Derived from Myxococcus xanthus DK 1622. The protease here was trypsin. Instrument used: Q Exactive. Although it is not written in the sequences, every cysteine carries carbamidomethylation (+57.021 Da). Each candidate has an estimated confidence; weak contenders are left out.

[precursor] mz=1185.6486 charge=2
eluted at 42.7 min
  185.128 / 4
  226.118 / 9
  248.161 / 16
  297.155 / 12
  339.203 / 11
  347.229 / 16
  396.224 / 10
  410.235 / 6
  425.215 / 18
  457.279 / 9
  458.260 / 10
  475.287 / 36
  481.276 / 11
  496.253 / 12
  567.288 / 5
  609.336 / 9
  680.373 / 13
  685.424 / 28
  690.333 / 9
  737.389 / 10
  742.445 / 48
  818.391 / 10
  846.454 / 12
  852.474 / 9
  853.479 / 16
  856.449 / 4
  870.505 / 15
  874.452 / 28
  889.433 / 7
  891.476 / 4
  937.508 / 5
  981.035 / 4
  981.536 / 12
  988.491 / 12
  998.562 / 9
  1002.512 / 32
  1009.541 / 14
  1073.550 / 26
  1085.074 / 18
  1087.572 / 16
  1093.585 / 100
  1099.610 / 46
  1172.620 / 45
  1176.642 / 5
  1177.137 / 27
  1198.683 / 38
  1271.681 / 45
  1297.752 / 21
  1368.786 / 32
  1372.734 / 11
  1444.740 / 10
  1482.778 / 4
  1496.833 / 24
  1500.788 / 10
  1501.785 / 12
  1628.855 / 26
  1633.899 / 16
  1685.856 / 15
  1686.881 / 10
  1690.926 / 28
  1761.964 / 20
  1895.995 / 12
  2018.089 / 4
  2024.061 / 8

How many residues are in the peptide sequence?
Peptide length = 24 residues.

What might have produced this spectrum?
ALPAGAQAGHQAVVTQQGPIQVTK [near certain, 99%]

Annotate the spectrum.
248.161  y2
347.229  y3
475.287  y4
685.424  y6
742.445  y7
870.505  y8
998.562  y9
1099.610  y10
1198.683  y11
1297.752  y12
1368.786  y13
1496.833  y14
1633.899  y15
1690.926  y16
1761.964  y17
981.035  y19²⁺
2018.089  y20
1009.541  y20²⁺
1093.585  y22²⁺
185.128  b2
410.235  b5
481.276  b6
609.336  b7
680.373  b8
737.389  b9
874.452  b10
1002.512  b11
1073.550  b12
1172.620  b13
1271.681  b14
1372.734  b15
1500.788  b16
1628.855  b17
1685.856  b18
1895.995  b20
2024.061  b21
457.279  y4-H2O
458.260  y4-NH3
853.479  y8-NH3
981.536  y9-NH3
1085.074  y22-NH3²⁺
856.449  b10-H2O
1482.778  b16-H2O
846.454  a10
1176.642  p-H2O²⁺
1177.137  p-NH3²⁺
226.118  int PAG
297.155  int PAGA
339.203  int PIQ
396.224  int QGPI
425.215  int PAGAQ
496.253  int PAGAQA
1501.785  b16 iso1

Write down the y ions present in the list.
y2, y3, y4, y6, y7, y8, y9, y10, y11, y12, y13, y14, y15, y16, y17, y19, y20 and y22.